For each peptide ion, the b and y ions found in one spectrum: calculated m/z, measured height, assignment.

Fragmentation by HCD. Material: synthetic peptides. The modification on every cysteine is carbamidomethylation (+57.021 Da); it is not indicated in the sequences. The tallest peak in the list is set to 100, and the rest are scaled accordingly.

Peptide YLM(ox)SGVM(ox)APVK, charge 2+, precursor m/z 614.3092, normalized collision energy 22
147.11	5	y1
246.18	1	y2
277.15	42	b2
343.23	11	y3
414.27	8	y4
424.19	34	b3
476.24	100	y9²⁺
511.22	8	b4
532.78	31	y10²⁺
561.31	15	y5
568.24	4	b5
660.37	9	y6
667.31	5	b6
717.40	20	y7
804.43	49	y8
814.35	2	b7
885.38	3	b8
951.46	44	y9
982.44	1	b9
1064.55	1	y10
1081.51	2	b10

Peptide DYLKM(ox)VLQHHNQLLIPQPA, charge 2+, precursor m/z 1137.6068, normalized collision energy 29
187.11	49	y2
279.10	3	b2
412.22	85	y4
520.28	3	b4
525.30	17	y5
762.37	11	b12²⁺
818.92	30	b13²⁺
875.46	72	b14²⁺
932.00	100	b15²⁺
980.53	5	b16²⁺
1007.52	3	b8
1044.56	29	b17²⁺
1144.58	6	b9
1281.64	4	b10

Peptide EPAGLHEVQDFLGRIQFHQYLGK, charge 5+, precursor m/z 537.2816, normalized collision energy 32
147.11	34	y1
204.13	33	y2
317.22	19	y3
373.20	9	y6²⁺
480.28	23	y4
487.28	24	y12³⁺
536.30	68	y13³⁺
574.64	20	y14³⁺
608.34	54	y5
617.33	19	y15³⁺
650.35	24	y16³⁺
673.87	100	y11²⁺
730.41	64	y12²⁺
739.05	20	y18³⁺
803.95	25	y13²⁺
861.46	53	y14²⁺
925.49	24	y15²⁺

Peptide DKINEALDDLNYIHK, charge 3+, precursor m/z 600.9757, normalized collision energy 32
147.11	55	y1
244.13	39	b2
284.17	100	y2
300.65	9	b5²⁺
337.68	7	y5²⁺
357.21	21	b3
394.23	27	y6²⁺
397.26	37	y3
451.74	23	y7²⁺
471.26	20	b4
509.25	13	y8²⁺
560.32	52	y4
564.28	8	b10²⁺
565.80	11	y9²⁺
600.30	73	b5
665.84	12	y11²⁺
671.34	65	b6
674.36	97	y5
722.86	16	y12²⁺
779.40	12	y13²⁺
784.42	20	b7
787.45	38	y6
899.45	17	b8
902.47	47	y7
1014.47	50	b9
1017.50	64	y8
1130.58	23	y9
1201.62	17	y10

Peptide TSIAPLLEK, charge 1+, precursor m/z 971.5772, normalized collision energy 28
189.09	1	b2
276.16	4	y2
302.17	7	b3
373.21	8	b4
389.24	12	y3
470.26	4	b5
502.32	1	y4
583.34	9	b6
599.38	100	y5
670.41	24	y6
696.43	9	b7
783.50	6	y7
825.47	5	b8
870.53	2	y8

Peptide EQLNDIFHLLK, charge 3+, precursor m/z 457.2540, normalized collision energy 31
147.11	46	y1
255.67	10	y4²⁺
258.11	15	b2
260.20	27	y2
329.21	21	y5²⁺
371.19	2	b3
373.28	36	y3
385.75	20	y6²⁺
443.26	31	y7²⁺
485.24	2	b4
500.28	56	y8²⁺
510.34	52	y4
556.83	28	y9²⁺
600.26	4	b5
657.41	100	y5
770.49	33	y6
885.52	37	y7
999.56	21	y8

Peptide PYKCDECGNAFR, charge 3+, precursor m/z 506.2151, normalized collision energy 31
175.12	27	y1
195.11	1	b3²⁺
197.12	1	y3²⁺
254.14	1	y4²⁺
261.12	13	b2
282.65	1	y5²⁺
322.19	23	y2
332.64	25	b5²⁺
362.66	8	y6²⁺
389.22	4	b3
393.22	42	y3
397.16	9	b6²⁺
477.18	6	b7²⁺
505.69	2	b8²⁺
507.27	42	y4
549.25	7	b4
562.71	3	b9²⁺
564.29	100	y5
564.71	3	y9²⁺
598.23	2	b10²⁺
628.76	38	y10²⁺
664.28	10	b5
710.29	41	y11²⁺
724.32	45	y6
793.32	5	b6
853.36	12	y7
953.35	1	b7
968.39	10	y8
1010.37	2	b8
1128.42	24	y9

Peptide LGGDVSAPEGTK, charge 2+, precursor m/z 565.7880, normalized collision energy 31
147.11	7	y1
171.11	22	b2
228.13	9	b3
305.18	7	y3
343.16	36	b4
394.71	2	y8²⁺
434.22	3	y4
442.23	9	b5
529.26	2	b6
531.28	44	y5
600.30	2	b7
602.31	22	y6
689.35	100	y7
788.41	27	y8
903.44	11	y9
960.46	32	y10
1017.48	50	y11

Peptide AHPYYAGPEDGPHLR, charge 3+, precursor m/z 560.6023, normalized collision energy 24
175.12	1	y1
209.10	55	b2
213.13	1	y3²⁺
261.66	1	y4²⁺
288.20	1	y2
290.17	7	y5²⁺
306.16	1	b3
347.69	2	y6²⁺
352.16	1	b6²⁺
380.67	1	b7²⁺
425.26	1	y3
429.20	1	b8²⁺
460.73	6	y8²⁺
469.22	1	b4
489.24	5	y9²⁺
493.72	1	b9²⁺
522.31	2	y4
524.76	2	y10²⁺
551.24	1	b10²⁺
579.34	6	y5
606.29	6	y11²⁺
632.28	1	b5
687.83	3	y12²⁺
694.36	4	y6
703.32	3	b6
736.35	100	y13²⁺
753.34	1	b14²⁺
760.34	5	b7
823.41	1	y7
920.46	5	y8
977.48	6	y9
986.44	1	b9
1048.52	4	y10
1101.46	2	b10
1211.58	3	y11